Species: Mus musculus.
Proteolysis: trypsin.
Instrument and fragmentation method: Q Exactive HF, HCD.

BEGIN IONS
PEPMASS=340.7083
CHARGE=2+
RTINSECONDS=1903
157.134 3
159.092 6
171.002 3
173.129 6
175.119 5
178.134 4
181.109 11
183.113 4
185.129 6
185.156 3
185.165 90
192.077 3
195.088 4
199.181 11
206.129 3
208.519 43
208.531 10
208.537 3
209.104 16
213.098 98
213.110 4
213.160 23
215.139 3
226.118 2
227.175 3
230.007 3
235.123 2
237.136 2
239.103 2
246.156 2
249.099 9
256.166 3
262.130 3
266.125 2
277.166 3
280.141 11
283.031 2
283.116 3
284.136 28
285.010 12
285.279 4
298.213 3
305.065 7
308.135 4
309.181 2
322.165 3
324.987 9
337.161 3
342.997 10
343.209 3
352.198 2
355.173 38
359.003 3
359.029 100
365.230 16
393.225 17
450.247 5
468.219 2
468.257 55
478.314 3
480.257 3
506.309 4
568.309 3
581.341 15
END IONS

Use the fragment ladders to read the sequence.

With m/z 340.7083 and charge 2+, the precursor has a neutral mass of 679.402 Da.

Start at 19.018 (water plus a proton) and follow the y series from the C-terminus:
y2 213.098: +194.080 = a mass that would fit G + H
y3 284.136: +71.038 = A
y4 355.173: +71.037 = A
y5 468.257: +113.084 = L/I
y6 581.341: +113.084 = L/I
Gap between the last y ion and the whole peptide (MH+): 99.07 = V

Putting the steps together: VLLAA{194.080}. This is not a full sequence. Mass does not tell L from I, so L stands for either.

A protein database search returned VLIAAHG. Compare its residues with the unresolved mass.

194.080 = HG (calculated 194.080)
The whole peptide comes to 679.402 Da, against 679.402 measured.

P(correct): 99%
Assignments:
213.098  y2+
185.165  a2+
468.257  y5+
355.173  y4+
284.136  y3+
213.160  b2+
393.225  internal IAAH
209.104  internal AH
581.341  y6+
181.109  internal AH-CO
280.141  internal AAH
199.181  internal LI-CO
185.129  internal IA
195.088  y2-H2O+
227.175  internal LI
337.161  y4-H2O+
157.134  internal IA-CO
256.166  internal IAA
298.213  internal LIA
266.125  y3-H2O+